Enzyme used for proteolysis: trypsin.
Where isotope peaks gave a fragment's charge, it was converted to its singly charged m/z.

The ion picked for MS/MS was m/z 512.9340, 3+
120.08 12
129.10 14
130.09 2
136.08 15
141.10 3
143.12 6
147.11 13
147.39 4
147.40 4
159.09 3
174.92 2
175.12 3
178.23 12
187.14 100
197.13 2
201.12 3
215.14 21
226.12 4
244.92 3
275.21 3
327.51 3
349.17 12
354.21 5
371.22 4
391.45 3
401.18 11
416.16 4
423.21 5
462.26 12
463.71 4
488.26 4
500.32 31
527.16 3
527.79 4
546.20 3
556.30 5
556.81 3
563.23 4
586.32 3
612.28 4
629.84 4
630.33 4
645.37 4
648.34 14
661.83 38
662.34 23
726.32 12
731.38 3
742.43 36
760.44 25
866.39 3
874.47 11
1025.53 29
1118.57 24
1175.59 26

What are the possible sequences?
* TLFGPM[+15.9949]NPYPQKK (99%)

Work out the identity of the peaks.
a(2) = 187.14, y(11)^2 = 661.83, y(4) = 500.32, y(10) = 1175.59, y(6) = 760.44, y(9) = 1118.57, b(2) = 215.14, imm(Y) = 136.08, y(1)-H2O = 129.10, y(1) = 147.11, imm(F) = 120.08, y(7) = 874.47, int(PQK) = 354.21, y(11)-CH4SO^2 isotope = 630.33, y(11)-CH4SO^2 = 629.84, int(GPM[+15.9949]N) = 416.16, int(PQ) = 226.12, y(2) = 275.21, b(2)-H2O = 197.13, y(1)-NH3 = 130.09

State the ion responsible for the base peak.
The peak at m/z 187.14 is the ion a(2), which here means the first 2 residues (TL), charge 1+, minus CO.